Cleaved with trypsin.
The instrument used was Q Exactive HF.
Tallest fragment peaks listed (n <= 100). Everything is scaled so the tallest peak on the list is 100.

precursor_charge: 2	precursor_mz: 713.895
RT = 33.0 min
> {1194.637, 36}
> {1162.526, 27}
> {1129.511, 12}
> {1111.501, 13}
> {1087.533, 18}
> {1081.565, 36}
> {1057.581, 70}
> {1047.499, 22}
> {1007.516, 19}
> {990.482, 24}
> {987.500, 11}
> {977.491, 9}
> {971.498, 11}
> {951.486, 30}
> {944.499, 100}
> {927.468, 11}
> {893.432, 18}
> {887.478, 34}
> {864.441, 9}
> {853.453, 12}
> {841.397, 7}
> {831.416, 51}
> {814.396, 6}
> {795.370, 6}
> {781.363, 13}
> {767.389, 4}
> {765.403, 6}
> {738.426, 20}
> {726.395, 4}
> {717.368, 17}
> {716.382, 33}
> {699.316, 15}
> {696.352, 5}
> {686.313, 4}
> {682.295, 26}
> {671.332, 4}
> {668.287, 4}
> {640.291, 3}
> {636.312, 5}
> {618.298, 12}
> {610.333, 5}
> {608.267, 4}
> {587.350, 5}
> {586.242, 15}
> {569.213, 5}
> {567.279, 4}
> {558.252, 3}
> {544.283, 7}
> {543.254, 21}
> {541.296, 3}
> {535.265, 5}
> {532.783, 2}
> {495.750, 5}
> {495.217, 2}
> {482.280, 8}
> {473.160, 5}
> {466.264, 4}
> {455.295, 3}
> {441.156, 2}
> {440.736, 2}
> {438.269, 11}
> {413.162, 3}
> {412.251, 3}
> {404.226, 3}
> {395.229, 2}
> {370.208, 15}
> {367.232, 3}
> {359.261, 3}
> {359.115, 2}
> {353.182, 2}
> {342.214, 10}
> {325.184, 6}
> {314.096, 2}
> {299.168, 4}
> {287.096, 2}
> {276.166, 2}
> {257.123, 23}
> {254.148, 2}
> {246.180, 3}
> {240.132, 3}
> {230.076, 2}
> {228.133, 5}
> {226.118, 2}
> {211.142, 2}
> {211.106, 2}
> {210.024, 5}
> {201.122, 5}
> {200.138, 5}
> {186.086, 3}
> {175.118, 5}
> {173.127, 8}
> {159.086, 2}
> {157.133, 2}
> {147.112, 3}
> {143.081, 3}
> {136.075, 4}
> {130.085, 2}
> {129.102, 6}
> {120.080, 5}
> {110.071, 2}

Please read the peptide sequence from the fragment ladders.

Precursor m/z = 713.895, charge = 2+, neutral mass = 1425.775 Da.

The y ladder begins at 19.018 (water plus a proton) and is read from the C-terminus:
y1 147.112: +128.094 = K
y2 246.180: +99.068 = V
y3 359.261: +113.081 = L/I
y5 587.350: +228.089 = possibly M + P, or N + N (order not shown)
y7 831.416: +244.066 = possibly D + E (order not shown)
y8 944.499: +113.083 = L/I
y9 1057.581: +113.082 = L/I
Delta mass, final y ion to intact peptide (MH+): 369.20 = a gap that this step does not resolve

Start at 1.007 (a proton) and follow the b series from the N-terminus:
b2 143.081: +142.074 = possibly A + A
b3 257.123: +114.042 = N
b4 370.208: +113.085 = L/I

Putting the steps together: <142.074>NLLL<244.066><228.089>LVK. This is not a full sequence. Any L could be I.

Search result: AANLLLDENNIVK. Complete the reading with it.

Gap 142.074 -> AA (142.074)
Gap 244.066 -> DE (244.070)
Gap 228.089 -> NN (228.086)
Whole peptide: calculated 1425.783 Da, measured 1425.775.

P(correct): 0.99
Interpreted peaks: 944.499 = y8 | 1057.581 = y9 | 831.416 = y7 | 257.123 = b3 | 370.208 = b4 | 927.468 = y8-NH3 | 342.214 = a4 | 814.396 = y7-NH3 | 129.102 = y1-H2O | 587.350 = y5 | 473.160 = DENN internal | 299.168 = ANL internal | 466.264 = b5-NH3 | 412.251 = ANLL internal | 147.112 = y1 | 359.261 = y3 | 246.180 = y2 | 143.081 = b2 | 455.295 = y4-H2O | 130.085 = y1-NH3 | 353.182 = b4-NH3 | 359.115 = DEN internal